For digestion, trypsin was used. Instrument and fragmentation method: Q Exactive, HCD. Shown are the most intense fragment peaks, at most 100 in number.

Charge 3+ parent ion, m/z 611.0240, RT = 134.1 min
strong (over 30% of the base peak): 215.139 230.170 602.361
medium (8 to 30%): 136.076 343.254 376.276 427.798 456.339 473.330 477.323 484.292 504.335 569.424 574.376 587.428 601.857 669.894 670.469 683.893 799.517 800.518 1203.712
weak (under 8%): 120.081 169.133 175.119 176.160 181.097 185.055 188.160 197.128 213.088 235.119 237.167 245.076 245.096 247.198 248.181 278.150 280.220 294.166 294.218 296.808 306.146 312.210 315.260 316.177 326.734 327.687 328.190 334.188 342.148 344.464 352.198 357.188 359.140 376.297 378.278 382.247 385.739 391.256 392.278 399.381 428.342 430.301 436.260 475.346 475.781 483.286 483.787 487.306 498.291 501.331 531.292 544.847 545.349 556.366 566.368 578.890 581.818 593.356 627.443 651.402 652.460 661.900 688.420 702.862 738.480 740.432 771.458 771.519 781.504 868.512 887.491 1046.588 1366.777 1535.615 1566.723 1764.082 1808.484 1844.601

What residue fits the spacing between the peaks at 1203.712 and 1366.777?
Gap of 163.065 observed, consistent with residue mass 163.063 for tyrosine (Y).

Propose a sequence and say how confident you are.
(tmt)-K(tmt)PVAFSDYIHPV [very strong]

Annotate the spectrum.
602.361	b7(2+)
215.139	y2
230.170	intact tag
683.893	b8(2+)
1203.712	b7
136.076	Imm-Y
587.428	b1
427.798	b4(2+)
120.081	Imm-F
1366.777	b8
501.331	b5(2+)
392.278	b3(2+)
294.218	b1(2+)
352.198	y3
334.188	y3-H2O
740.432	b9(2+)
544.847	b6(2+)
593.356	b7-H2O(2+)
306.146	internal AFS
197.128	y2-H2O